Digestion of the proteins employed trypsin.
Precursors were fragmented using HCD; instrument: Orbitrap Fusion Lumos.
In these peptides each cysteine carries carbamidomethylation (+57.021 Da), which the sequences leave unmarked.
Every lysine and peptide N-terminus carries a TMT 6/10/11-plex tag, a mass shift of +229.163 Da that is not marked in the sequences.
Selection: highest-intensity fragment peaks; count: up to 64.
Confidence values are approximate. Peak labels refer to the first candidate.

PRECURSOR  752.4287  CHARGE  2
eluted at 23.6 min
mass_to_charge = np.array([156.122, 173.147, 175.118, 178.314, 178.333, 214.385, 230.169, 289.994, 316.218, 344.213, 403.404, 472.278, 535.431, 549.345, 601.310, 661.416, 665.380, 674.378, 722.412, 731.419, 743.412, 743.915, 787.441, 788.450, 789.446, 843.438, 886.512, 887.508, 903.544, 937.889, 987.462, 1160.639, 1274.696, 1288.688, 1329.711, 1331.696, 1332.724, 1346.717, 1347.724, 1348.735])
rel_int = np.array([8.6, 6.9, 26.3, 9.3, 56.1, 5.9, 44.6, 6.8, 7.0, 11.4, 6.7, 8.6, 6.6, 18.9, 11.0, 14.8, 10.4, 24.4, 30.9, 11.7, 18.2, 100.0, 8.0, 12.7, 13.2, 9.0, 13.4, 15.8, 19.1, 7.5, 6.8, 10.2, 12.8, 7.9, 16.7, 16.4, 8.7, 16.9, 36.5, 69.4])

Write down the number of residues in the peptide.
8 residues in total.

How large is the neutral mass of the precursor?
Computed: 1502.843 Da. Method: (m/z − 1.00728) × 2.

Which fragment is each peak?
743.915 (prec-NH3²⁺), 230.169 (whole tag), 175.118 (y1), 903.544 (y5), 743.412 (prec-H2O²⁺), 661.416 (y3), 886.512 (y5-NH3), 344.213 (b1), 601.310 (b3), 665.380 (b7²⁺), 1160.639 (y7), 843.438 (b5), 472.278 (b2), 316.218 (a1)

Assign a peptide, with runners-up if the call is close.
NQELEKER
Posterior probability: 95%

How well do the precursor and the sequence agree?
Compared with the calculated m/z (752.4302), the error amounts to -2.0 ppm.